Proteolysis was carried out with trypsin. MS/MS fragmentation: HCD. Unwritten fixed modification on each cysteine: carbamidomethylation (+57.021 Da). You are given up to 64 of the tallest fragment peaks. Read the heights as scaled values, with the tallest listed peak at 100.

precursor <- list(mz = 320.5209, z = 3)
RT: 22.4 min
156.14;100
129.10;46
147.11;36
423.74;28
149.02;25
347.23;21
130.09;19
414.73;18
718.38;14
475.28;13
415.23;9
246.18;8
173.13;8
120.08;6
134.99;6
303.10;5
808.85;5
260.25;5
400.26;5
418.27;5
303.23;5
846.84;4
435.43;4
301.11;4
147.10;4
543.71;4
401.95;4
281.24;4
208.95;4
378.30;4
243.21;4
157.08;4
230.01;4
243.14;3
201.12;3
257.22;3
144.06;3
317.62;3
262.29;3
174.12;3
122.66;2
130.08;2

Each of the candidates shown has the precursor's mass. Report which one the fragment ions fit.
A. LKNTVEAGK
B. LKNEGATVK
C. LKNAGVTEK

B
Matched b and y ions stand at 3 for A, 9 for B and 3 for C.

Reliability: very strong, 99%
Peak annotations: 129.10 = y1-H2O, 147.11 = y1, 423.74 = y8^2, 347.23 = y3, 130.09 = y1-NH3, 414.73 = y8-H2O^2, 718.38 = y7, 475.28 = y5, 415.23 = y8-NH3^2, 246.18 = y2, 400.26 = y4-H2O, 418.27 = y4, 301.11 = internal-NEG, 243.14 = b4^2, 201.12 = y4-NH3^2, 174.12 = y3^2